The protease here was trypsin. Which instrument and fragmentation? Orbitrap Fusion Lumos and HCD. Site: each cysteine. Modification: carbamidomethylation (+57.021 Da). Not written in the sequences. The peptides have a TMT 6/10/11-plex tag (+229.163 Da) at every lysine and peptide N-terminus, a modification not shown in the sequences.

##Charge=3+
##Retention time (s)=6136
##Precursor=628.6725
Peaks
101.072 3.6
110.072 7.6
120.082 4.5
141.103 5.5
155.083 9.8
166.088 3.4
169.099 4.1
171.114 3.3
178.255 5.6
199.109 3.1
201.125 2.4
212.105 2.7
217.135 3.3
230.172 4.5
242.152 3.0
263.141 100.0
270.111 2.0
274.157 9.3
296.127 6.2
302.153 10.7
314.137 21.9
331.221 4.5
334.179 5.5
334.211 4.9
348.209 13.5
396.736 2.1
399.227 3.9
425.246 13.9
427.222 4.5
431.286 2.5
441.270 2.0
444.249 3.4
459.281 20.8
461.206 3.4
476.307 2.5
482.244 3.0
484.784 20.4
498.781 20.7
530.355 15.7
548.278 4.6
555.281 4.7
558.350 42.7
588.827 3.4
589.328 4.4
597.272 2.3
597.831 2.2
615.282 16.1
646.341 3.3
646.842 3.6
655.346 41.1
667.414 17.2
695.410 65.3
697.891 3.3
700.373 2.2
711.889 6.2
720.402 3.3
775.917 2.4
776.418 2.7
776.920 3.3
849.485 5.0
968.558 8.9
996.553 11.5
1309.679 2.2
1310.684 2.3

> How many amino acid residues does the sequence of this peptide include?
Its length is 15 residues.

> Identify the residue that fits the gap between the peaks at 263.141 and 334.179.
Observed difference: 71.038. Matching residue: alanine (A). Residue mass: 71.037.

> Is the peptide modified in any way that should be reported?
The answer is no.

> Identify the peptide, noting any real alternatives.
TQVHPGFPTDLQAPF
Certainty: 99%

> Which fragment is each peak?
101.072,imm. Q
110.072,imm. H
120.082,imm. F
141.103,internal-AP-CO
155.083,internal-PG
166.088,y1
169.099,internal-AP
171.114,internal-PT-CO
199.109,internal-PT
230.172,tag ion
242.152,internal-LQ
263.141,y2
296.127,internal-PTD-H2O
302.153,internal-PGF
314.137,internal-PTD
331.221,b1
334.179,y3
348.209,b4^2
396.736,b5^2
425.246,b6^2
427.222,internal-PTDL
431.286,a2
441.270,b2-H2O
459.281,b2
461.206,internal-FPTD
498.781,b7^2
530.355,a3
555.281,internal-PTDLQ
558.350,b3
588.827,b9-H2O^2
589.328,b9-H2O^2 isotope
597.831,b9^2
615.282,internal-PGFPTD
646.341,b10-H2O^2
646.842,b10-H2O^2 isotope
655.346,b10^2
667.414,a4
695.410,b4
711.889,b11^2
775.917,b12^2
776.418,b12^2 isotope
776.920,b12^2 2nd isotope
849.485,b6
968.558,a7
996.553,b7
1309.679,b10
1310.684,b10 isotope

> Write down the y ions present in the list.
y1, y2 and y3.

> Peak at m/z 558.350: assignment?
m/z 558.350 is identified as b3, representing the first 3 residues (TQV), charge 1+.